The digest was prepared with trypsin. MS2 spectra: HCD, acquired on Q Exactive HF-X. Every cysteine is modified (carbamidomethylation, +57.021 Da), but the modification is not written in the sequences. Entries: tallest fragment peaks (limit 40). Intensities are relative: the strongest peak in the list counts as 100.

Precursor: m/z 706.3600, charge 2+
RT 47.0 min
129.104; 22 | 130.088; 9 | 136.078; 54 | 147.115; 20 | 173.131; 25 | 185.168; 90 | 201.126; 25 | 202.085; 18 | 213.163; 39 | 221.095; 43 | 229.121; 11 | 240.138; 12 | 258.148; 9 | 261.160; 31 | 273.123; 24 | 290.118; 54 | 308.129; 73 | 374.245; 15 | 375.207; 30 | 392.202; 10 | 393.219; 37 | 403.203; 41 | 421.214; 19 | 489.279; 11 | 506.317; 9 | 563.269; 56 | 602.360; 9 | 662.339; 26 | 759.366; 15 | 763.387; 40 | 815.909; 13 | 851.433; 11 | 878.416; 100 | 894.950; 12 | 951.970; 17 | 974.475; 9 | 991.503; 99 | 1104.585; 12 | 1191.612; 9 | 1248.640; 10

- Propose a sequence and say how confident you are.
  YGSIIDTVGNNMK (99%)

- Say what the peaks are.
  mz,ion
147.115,y1
392.202,y3
563.269,y5
662.339,y6
763.387,y7
878.416,y8
991.503,y9
1104.585,y10
1191.612,y11
1248.640,y12
221.095,b2
308.129,b3
421.214,b4
129.104,y1-H2O
130.088,y1-NH3
974.475,y9-NH3
290.118,b3-H2O
403.203,b4-H2O
393.219,a4
173.131,SI-CO internal
201.126,SI internal
229.121,ID internal
240.138,GSI-H2O internal
258.148,GSI internal
136.078,imm Y

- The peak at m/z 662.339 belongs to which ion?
  The signal at m/z 662.339 is annotated y6: the last 6 residues (VGNNMK), charge 1+.

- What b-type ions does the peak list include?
  b2, b3 and b4.

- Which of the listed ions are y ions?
  y1, y3, y5, y6, y7, y8, y9, y10, y11 and y12.